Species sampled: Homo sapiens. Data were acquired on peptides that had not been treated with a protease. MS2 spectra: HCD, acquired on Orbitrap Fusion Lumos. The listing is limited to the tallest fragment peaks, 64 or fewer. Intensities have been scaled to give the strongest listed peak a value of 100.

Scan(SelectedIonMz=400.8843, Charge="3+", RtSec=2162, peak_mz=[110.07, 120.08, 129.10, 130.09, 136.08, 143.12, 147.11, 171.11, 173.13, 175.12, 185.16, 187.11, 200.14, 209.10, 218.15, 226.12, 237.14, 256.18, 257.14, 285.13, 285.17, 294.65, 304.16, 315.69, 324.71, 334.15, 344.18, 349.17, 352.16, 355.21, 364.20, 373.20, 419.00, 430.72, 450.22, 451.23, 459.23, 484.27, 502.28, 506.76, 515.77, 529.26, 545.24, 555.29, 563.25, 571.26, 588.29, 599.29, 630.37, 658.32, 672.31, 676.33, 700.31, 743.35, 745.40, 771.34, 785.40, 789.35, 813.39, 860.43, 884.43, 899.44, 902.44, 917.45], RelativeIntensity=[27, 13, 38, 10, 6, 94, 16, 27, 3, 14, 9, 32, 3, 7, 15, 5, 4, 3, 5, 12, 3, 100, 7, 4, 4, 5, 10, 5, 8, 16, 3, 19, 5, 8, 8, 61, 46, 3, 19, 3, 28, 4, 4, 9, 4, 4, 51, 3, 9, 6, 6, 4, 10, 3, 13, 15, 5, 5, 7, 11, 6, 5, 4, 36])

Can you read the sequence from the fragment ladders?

Precursor m/z = 400.8843, charge = 3+, neutral mass = 1199.631 Da.

y ladder (C-terminus first), start = water + proton (19.018):
y1 147.11: +128.09 = K
y2 218.15: +71.04 = A
y3 355.21: +137.06 = H
y4 502.28: +147.07 = F
y5 630.37: +128.09 = K
y6 745.40: +115.03 = D
y7 860.43: +115.03 = D
y8 917.45: +57.02 = G
Last y ion to MH+: 283.19 = a stretch of undetermined residues

What the steps support is [283.19]GDDKFHAK; they leave the rest open.

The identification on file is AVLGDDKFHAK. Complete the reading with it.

283.19: AVL, 283.190 by calculation
The whole peptide comes to 1199.630 Da, against 1199.631 measured.

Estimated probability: 99%
Matched peaks: 147.11 (y1), 218.15 (y2), 355.21 (y3), 502.28 (y4), 630.37 (y5), 315.69 (y5++), 745.40 (y6), 373.20 (y6++), 860.43 (y7), 430.72 (y7++), 917.45 (y8), 459.23 (y8++), 515.77 (y9++), 344.18 (y9+++), 171.11 (b2), 129.10 (y1-H2O), 130.09 (y1-NH3), 200.14 (y2-H2O), 484.27 (y4-H2O), 364.20 (y6-H2O++), 899.44 (y8-H2O), 450.22 (y8-H2O++), 506.76 (y9-H2O++), 143.12 (a2), 209.10 (HA internal), 257.14 (FH-CO internal), 285.13 (FH internal), 110.07 (immonium H), 120.08 (immonium F)